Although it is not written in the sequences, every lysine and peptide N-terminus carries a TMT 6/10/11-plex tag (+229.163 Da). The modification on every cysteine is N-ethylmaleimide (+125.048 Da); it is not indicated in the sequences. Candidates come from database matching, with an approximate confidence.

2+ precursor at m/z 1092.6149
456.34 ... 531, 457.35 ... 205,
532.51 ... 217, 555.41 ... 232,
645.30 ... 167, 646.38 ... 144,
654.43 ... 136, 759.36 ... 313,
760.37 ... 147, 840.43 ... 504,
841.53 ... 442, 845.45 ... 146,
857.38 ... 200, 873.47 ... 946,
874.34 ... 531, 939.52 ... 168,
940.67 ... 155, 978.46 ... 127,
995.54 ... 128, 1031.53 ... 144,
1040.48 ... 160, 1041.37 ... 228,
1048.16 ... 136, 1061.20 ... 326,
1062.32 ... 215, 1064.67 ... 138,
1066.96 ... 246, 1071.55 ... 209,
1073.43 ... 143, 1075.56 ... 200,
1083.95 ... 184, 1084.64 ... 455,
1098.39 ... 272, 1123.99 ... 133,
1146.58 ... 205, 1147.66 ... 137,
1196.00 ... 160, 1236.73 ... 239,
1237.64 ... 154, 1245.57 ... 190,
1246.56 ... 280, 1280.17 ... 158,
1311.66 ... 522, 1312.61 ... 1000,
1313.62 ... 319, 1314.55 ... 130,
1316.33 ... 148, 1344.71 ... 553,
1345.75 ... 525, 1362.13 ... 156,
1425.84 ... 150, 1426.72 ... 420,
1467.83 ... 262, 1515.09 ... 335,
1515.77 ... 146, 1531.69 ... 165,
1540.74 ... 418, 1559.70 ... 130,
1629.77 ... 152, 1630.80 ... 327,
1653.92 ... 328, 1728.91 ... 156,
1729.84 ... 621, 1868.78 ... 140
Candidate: SSQLNNPQFVWVVPALR (confidence 99%)
PTMs: only the fixed ones
Formula: C98[13C]4H159N26[15N]O26
Calculated mass: 2183.2054 Da
Intensity explained: 39%
From protein: Ubiquitin carboxyl-terminal hydrolase 24 (Usp24, B1AY13)
Taxon: Mus musculus
Fragment matches: y4+ 456.34, y4+ isotope 457.35, b3+ 532.51, y5+ 555.41, b4+ 645.30, y6+ 654.43, b5+ 759.36, b5+ isotope 760.37, y7+ 840.43, a6+ 845.45, b6+ 873.47, b6+ isotope 874.34, y8+ 939.52, b8+ 1098.39, b9+ 1245.57, y11+ 1311.66, b10+ 1344.71, b10+ isotope 1345.75, y12+ 1425.84, b12+ 1629.77, b13+ 1728.91

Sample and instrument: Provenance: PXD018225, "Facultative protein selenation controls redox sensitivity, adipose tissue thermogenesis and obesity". Material from Mus musculus was analysed. Digestion was done with trypsin. The instrument in this experiment was LTQ Orbitrap Velos; ions were fragmented by CID. Fragment tolerance: 0.5 m/z.